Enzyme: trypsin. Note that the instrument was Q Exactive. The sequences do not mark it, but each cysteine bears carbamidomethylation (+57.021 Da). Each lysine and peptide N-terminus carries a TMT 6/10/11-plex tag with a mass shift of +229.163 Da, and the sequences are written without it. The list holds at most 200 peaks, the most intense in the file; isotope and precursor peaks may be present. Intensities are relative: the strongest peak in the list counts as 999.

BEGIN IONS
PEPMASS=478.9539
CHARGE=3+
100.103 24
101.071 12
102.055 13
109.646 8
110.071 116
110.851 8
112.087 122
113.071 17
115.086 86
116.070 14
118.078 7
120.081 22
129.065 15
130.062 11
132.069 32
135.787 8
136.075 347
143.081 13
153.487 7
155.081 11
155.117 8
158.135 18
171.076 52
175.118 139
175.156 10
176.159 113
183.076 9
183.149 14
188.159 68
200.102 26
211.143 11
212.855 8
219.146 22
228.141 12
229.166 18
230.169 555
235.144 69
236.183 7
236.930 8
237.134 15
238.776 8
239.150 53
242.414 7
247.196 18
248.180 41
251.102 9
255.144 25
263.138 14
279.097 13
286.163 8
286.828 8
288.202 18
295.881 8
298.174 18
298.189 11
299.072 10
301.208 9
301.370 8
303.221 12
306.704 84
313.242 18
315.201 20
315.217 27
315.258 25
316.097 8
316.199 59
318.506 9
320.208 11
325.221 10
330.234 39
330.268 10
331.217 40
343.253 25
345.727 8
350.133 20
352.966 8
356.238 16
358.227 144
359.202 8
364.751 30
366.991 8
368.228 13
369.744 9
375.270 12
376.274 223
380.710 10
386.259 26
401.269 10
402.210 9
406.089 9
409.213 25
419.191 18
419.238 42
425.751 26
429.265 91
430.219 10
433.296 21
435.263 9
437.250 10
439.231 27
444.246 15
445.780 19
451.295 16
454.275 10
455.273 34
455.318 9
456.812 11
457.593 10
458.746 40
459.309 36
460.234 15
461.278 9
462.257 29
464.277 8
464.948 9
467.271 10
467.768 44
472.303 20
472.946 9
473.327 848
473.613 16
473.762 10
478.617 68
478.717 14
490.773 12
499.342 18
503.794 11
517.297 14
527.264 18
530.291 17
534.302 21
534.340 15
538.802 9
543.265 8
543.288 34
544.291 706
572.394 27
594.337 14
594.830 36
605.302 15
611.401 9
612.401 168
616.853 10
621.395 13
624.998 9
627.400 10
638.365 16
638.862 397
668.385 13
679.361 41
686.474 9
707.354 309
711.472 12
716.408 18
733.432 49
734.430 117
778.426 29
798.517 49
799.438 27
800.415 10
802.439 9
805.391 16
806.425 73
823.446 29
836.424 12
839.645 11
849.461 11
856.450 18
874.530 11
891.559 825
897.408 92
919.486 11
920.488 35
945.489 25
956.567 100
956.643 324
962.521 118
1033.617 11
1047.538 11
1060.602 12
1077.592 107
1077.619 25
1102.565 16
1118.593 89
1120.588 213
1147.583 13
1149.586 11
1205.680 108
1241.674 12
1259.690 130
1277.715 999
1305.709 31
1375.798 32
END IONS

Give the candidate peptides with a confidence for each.
QADYVRPK
Estimated probability: 0.99

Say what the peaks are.
473.33 is y2 | 891.56 is y5 | 544.29 is b3 | 230.17 is whole tag | 136.08 is Imm-Y | 707.35 is b4 | 376.27 is y1 | 612.40 is y3-NH3 | 358.23 is b1 | 112.09 is Imm-R-NH3 | 962.52 is b6 | 429.27 is b2 | 306.70 is y3-NH3^2 | 806.43 is b5 | 235.14 is int(YV-CO) | 419.24 is int(YVR) | 679.36 is a4 | 330.23 is a1 | 364.75 is y4^2 | 778.43 is a5 | 315.22 is y3^2 | 1077.62 is y7 | 945.49 is b6-NH3 | 350.13 is int(ADY) | 527.26 is b3-NH3 | 530.29 is b7^2 | 356.24 is y4-NH3^2 | 263.14 is int(YV) | 279.10 is int(DY) | 101.07 is Imm-Q | 711.47 is y4-NH3 | 1060.60 is y7-NH3 | 503.79 is y6^2 | 874.53 is y5-NH3 | 401.27 is a2 | 472.95 is prec-H2O^3 | 455.32 is y2-H2O | 251.10 is int(DY-CO)

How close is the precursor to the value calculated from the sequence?
The calculated value is m/z 478.9538, and the resulting error is +0.2 ppm.

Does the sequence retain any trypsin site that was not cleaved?
Missed sites: 0.